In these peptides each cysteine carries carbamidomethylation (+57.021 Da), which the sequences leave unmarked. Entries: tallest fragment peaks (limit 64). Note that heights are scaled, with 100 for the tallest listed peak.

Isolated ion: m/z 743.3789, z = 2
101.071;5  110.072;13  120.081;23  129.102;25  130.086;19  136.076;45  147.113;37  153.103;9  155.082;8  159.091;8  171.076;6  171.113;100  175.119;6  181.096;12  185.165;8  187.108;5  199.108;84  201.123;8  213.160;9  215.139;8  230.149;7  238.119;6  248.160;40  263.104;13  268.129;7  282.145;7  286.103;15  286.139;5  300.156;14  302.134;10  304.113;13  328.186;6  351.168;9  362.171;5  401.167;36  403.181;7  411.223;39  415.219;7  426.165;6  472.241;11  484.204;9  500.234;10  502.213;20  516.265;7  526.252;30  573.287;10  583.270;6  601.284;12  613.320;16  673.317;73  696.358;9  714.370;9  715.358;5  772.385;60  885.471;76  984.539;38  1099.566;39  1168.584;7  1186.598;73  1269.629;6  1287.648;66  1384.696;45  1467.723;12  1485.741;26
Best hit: TPTSDVLVFDYTK
Estimated confidence: 99%
Modifications: none | Elemental formula: C68H104N14O23 | Precursor mass error: +2.3 ppm | Share of listed intensity explained: 91% | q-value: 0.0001 | From protein: Histone-binding protein RBBP4 (rbbp4, Q6P3H7) | Protein positions: 144-156 | Order not shown by the fragments: none
What each peak is:
101.071;5 [?]  110.072;13 [?]  120.081;23 [imm. F]  129.102;25 [y1-H2O]  130.086;19 [y1-NH3]  136.076;45 [imm. Y]  147.113;37 [y1]  153.103;9 [?]  155.082;8 [?]  159.091;8 [?]  171.076;6 [?]  171.113;100 [a2]  175.119;6 [?]  181.096;12 [b2-H2O]  185.165;8 [int(VL-CO)]  187.108;5 [?]  199.108;84 [b2]  201.123;8 [?]  213.160;9 [int(VL)]  215.139;8 [?]  230.149;7 [y2-H2O]  238.119;6 [?]  248.160;40 [y2]  263.104;13 [int(FD)]  268.129;7 [int(PTS-H2O)]  282.145;7 [b3-H2O]  286.103;15 [int(TSD-H2O)]  286.139;5 [int(PTS)]  300.156;14 [b3]  302.134;10 [int(SDV)]  304.113;13 [int(TSD)]  328.186;6 [int(DVL)]  351.168;9 [?]  362.171;5 [int(VFD)]  401.167;36 [int(PTSD)]  403.181;7 [int(TSDV)]  411.223;39 [y3]  415.219;7 [int(SDVL)]  426.165;6 [int(FDY)]  472.241;11 [?]  484.204;9 [b5-H2O]  500.234;10 [int(PTSDV)]  502.213;20 [b5]  516.265;7 [?]  526.252;30 [y4]  573.287;10 [a6]  583.270;6 [b6-H2O]  601.284;12 [b6]  613.320;16 [int(PTSDVL)]  673.317;73 [y5]  696.358;9 [b7-H2O]  714.370;9 [b7]  715.358;5 [?]  772.385;60 [y6]  885.471;76 [y7]  984.539;38 [y8]  1099.566;39 [y9]  1168.584;7 [y10-H2O]  1186.598;73 [y10]  1269.629;6 [y11-H2O]  1287.648;66 [y11]  1384.696;45 [y12]  1467.723;12 [?]  1485.741;26 [precursor]

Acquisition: The biological source of the sample is Danio rerio. Sample details: material: larval heads. The protein sample was treated with trypsin for digestion. Mass spectrometer: Q Exactive. The peak lists were processed by MaxQuant, which moves fragments of known charge to their 1+ m/z.